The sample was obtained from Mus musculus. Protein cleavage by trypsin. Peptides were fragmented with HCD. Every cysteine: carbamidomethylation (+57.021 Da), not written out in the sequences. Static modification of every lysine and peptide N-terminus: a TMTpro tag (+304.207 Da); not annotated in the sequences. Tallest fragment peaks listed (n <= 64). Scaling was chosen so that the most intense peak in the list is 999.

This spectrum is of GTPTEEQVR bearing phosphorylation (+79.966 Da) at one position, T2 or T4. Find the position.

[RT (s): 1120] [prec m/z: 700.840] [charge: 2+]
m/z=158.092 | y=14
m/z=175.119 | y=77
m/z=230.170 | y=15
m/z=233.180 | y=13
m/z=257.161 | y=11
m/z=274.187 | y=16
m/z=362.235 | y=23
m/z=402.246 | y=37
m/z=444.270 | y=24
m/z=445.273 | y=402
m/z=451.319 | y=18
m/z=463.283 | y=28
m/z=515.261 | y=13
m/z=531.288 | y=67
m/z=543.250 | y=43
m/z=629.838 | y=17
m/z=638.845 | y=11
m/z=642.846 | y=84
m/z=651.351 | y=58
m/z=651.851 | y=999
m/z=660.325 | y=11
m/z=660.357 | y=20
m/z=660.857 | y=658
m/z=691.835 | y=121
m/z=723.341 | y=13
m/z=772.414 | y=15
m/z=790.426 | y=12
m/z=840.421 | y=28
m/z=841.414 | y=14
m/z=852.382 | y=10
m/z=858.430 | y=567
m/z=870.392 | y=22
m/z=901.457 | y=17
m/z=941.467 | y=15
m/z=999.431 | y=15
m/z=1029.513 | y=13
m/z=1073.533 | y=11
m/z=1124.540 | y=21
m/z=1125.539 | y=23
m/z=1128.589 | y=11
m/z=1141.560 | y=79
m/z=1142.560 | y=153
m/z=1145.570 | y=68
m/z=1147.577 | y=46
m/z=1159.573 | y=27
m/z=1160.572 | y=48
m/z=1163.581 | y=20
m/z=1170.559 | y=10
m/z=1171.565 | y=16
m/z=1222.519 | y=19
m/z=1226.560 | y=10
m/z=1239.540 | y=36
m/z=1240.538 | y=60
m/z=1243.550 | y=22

The peptide is GT(ph)PTEEQVR, with the modification on T2. T2 fits b2 at 543.250 and y7 at 858.430; the alternative, T4, fails to.

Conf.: secure, 99%
Explained peaks:
y1-NH3 158.09
y1 175.12
y2-NH3 257.16
y2 274.19
b1 362.24
y3 402.25
b2-H3PO4 445.27
y4 531.29
b2 543.25
prec-H3PO4^2+ 651.85
y5 660.33
prec-H2O^2+ 691.84
b4-H2O 723.34
b5-H3PO4 772.41
y7-H2O 840.42
b5-H2O 852.38
y7 858.43
b5 870.39
b6-H3PO4 901.46
y8-H3PO4 941.47
b6 999.43
b7-H3PO4 1029.51
b8-H3PO4 1128.59
b8 1226.56